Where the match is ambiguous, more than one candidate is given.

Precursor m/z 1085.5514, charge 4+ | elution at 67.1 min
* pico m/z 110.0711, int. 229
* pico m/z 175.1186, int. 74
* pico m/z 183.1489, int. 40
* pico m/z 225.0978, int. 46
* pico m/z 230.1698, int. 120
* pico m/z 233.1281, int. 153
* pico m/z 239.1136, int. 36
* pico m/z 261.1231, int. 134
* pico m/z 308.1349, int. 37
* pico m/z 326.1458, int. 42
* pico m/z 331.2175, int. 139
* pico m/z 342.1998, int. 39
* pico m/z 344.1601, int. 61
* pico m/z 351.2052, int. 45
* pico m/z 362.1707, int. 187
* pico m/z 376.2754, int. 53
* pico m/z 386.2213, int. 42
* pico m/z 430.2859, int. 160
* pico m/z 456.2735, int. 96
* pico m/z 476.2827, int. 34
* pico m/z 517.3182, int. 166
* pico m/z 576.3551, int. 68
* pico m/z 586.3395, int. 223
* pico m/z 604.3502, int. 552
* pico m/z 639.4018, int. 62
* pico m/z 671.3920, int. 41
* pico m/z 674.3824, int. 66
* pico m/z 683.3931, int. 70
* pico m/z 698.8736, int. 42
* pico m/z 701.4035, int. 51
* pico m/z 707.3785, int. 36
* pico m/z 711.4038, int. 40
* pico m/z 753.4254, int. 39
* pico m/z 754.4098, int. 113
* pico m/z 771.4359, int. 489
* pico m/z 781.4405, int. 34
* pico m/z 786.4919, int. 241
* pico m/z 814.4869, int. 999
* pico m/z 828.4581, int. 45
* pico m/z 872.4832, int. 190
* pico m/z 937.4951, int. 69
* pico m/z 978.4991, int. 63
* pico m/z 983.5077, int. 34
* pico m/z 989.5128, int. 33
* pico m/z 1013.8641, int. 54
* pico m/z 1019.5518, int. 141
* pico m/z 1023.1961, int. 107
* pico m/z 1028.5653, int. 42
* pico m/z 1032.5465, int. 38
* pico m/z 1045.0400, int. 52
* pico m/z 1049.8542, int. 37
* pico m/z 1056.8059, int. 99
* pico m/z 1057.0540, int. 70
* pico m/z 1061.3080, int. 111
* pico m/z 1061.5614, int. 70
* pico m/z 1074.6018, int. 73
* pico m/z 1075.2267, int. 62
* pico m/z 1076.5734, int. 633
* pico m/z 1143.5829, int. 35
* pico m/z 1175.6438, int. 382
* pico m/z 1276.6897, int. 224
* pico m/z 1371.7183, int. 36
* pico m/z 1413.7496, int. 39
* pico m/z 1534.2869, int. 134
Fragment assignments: {"y(1)+": 175.1186, "y(4)+": 476.2827, "y(6)+": 674.3824, "y(7)+": 771.4359, "y(7)++": 386.2213, "y(8)+": 872.4832, "y(9)+": 1019.5518, "y(10)+": 1076.5734, "y(12)+": 1276.6897, "y(13)+": 1413.7496, "y(13)++": 707.3785, "y(20)++": 1045.0400, "b(1)+": 331.2175, "b(2)+": 430.2859, "b(3)+": 517.3182, "b(4)+": 604.3502, "b(5)+": 701.4035, "b(6)+": 814.4869, "b(8)+": 1074.6018, "b(9)+": 1175.6438, "b(16)++": 937.4951, "y(7)-H2O+": 753.4254, "y(7)-NH3+": 754.4098, "b(4)-H2O+": 586.3395, "b(5)-H2O+": 683.3931, "a(4)+": 576.3551, "a(6)+": 786.4919, "internal SH": 225.0978, "internal PY-CO": 233.1281, "internal HT": 239.1136, "internal PY": 261.1231, "internal SHT-H2O": 308.1349, "internal SHT": 326.1458, "internal PYT-H2O": 344.1601, "internal PYT": 362.1707, "imm(H)": 110.0711, "intact tag": 230.1698}
Proposed peptide: (tmt)-TVSSPIPYTPSPSSSRPIS(ph)PGLSYASHTVGFTPPTSLTR
Assignment confidence: 70%
Lower-ranked matches: (tmt)-TVSSPIPYTPS(ph)PSSSRPISPGLSYASHTVGFTPPTSLTR 10%; (tmt)-TVSSPIPYT(ph)PSPSSSRPISPGLSYASHTVGFTPPTSLTR 10%; other 10%
Protein match: Coiled-coil domain-containing protein 6 (Ccdc6, D3YZP9)
Species: Mus musculus

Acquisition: This one is from Mus musculus. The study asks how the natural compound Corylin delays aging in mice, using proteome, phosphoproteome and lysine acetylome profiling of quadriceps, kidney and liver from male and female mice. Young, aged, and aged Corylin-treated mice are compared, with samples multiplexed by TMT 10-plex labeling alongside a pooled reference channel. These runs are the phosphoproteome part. Sample details: strain: C57BL/6J; material: quadriceps muscle; extract: TiO2 phosphopeptide enrichment (acetyl-lysine flow-through); sex: male; mixed groups: young, aged, aged + Corylin, pooled reference. Protease: trypsin. Recorded on Orbitrap Fusion Lumos.